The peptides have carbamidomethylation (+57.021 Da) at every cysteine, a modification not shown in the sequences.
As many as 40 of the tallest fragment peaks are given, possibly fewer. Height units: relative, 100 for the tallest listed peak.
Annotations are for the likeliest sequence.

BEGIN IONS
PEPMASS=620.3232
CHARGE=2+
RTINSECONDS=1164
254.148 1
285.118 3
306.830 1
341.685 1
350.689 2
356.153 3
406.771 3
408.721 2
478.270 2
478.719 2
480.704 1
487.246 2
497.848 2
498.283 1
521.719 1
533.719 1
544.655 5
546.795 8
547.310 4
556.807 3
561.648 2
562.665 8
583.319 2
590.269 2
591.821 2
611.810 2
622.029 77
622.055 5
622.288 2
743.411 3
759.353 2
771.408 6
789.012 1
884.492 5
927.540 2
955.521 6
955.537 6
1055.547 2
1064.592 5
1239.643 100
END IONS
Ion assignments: precursor 1239.643, b12^2 546.795, b9 771.408, b11 955.537, b10 884.492, a9 743.411, y3 356.153, y2 285.118, a11 927.540, b11^2 478.270, b8^2 350.689, precursor-17^2 611.810, b8-18^2 341.685
Potential peptides: {"RGVATGASALAHE": "more likely than not"}
Observed mass: 1238.632 Da

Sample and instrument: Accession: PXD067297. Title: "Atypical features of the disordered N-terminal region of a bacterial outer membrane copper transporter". Species of origin: Caulobacter vibrioides NA1000. Sample conditions: strain: NA1000; medium: PYE. The sample was digested using trypsin. Instrument of acquisition: timsTOF Pro.